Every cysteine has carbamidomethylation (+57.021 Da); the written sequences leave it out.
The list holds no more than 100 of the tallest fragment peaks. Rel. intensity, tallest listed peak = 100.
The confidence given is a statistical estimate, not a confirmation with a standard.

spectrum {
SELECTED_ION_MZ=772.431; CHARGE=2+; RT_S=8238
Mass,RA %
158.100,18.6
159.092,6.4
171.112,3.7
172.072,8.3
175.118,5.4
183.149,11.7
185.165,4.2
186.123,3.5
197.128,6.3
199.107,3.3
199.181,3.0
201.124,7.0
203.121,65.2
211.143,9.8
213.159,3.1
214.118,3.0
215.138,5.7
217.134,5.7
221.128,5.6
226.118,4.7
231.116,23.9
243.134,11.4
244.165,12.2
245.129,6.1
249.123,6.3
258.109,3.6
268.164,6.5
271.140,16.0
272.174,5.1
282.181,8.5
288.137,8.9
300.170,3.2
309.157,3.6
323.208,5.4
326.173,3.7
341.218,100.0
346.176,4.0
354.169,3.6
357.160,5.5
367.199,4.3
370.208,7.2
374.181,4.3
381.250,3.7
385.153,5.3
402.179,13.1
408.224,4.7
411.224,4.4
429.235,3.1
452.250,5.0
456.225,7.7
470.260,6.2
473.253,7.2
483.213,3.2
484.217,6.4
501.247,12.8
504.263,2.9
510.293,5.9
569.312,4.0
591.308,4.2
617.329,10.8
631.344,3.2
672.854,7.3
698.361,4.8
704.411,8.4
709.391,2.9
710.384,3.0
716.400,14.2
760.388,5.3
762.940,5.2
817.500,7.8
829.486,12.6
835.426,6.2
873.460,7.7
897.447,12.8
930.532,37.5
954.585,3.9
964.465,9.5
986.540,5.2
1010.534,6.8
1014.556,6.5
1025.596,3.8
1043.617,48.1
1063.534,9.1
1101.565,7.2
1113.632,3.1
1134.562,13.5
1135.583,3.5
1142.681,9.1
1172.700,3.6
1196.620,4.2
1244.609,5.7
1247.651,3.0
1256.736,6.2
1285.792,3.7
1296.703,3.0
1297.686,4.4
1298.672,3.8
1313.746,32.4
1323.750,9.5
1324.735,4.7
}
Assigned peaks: 341.218 [y3]; 203.121 [a2]; 1043.617 [y9]; 930.532 [y8]; 1313.746 [y12]; 231.116 [b2]; 271.140 [internal-VGN]; 716.400 [y6]; 402.179 [b4]; 501.247 [b5]; 829.486 [y7]; 244.165 [y2]; 617.329 [y5]; 1142.681 [y10]; 288.137 [b3]; 172.072 [internal-GN]; 370.208 [internal-VGNV]; 473.253 [a5]; 484.217 [b5-17]; 197.128 [internal-LT-18]; 470.260 [y4]; 1256.736 [y11]; 215.138 [internal-LT]; 323.208 [y3-18]; 385.153 [b4-17]; 452.250 [y4-18]; 698.361 [b7-17]; 185.165 [internal-VL-28]; 1025.596 [y9-18]; 186.123 [internal-NV-28]; 213.159 [internal-VL]; 214.118 [internal-NV]; 1296.703 [y12-17]
Top candidate: MVGNVLTIVFEPPK [near certain, 99%]
PTMs: none; Calculated monoisotopic mass: 1542.8480 Da; Share of listed intensity explained: 57%; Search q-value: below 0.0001; Protein match: Iron-sulfur cluster carrier protein (mrp, O66946); Residues: 33-46; Measured neutral mass: 1542.847 Da; Residues the ladder does not order: M1-V2, P13-K14

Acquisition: Sample: Aquifex aeolicus. Shotgun proteomic profiling of the chemolithoautotrophic hyperthermophile Aquifex aeolicus grown on hydrogen, thiosulfate and CO2, to check which carbon fixation enzymes (reverse TCA cycle, putative Wood-Ljungdahl-like pathway) are produced. These two runs are duplicate total-protein extracts prepared with the S-Trap method; there is no experimental contrast. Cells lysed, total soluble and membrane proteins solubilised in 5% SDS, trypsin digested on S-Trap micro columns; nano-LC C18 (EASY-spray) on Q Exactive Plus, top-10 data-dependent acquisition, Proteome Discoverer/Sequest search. Sample conditions: strain: VF5; material: cells; medium: SME mineral medium with thiosulfate under H2/CO2; time: late exponential phase; extract: total protein extract (5% SDS), S-Trap digestion. Protein cleavage by trypsin. Precursors were fragmented using HCD.